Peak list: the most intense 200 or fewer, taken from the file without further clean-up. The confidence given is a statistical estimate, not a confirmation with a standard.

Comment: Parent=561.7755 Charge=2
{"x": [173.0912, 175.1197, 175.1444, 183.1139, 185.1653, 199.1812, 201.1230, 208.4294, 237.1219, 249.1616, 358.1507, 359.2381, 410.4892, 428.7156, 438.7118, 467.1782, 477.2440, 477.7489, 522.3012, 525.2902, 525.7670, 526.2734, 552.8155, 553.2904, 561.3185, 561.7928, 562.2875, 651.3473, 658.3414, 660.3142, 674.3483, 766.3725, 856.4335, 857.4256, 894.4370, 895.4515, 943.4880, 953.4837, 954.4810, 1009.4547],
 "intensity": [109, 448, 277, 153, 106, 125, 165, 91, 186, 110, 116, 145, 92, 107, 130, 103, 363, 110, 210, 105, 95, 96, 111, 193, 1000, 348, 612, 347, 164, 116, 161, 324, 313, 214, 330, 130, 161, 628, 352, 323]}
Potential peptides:
1) LDQDEYALR	almost certain, 99%
Mods: none; Chemical formula: C48H75N13O18; Theoretical neutral mass: 1121.5353 Da; Backbone bonds with an ion: 7 of 8; Precursor neutral mass: 1121.536 Da; Order not fixed by the main ion series: A7-L8
Assignments:
175.1197,y1
201.1230,a2
359.2381,y3
438.7118,y7-H2O++
522.3012,y4
651.3473,y5
766.3725,y6
894.4370,y7
1009.4547,y8

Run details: Taxonomy: Mustela nigripes. Sample details: material: semen (pooled by diet group); method: C18 nanoLC 60 min, Orbitrap Exploris 480, data-dependent acquisition. Proteins were cut into peptides with trypsin.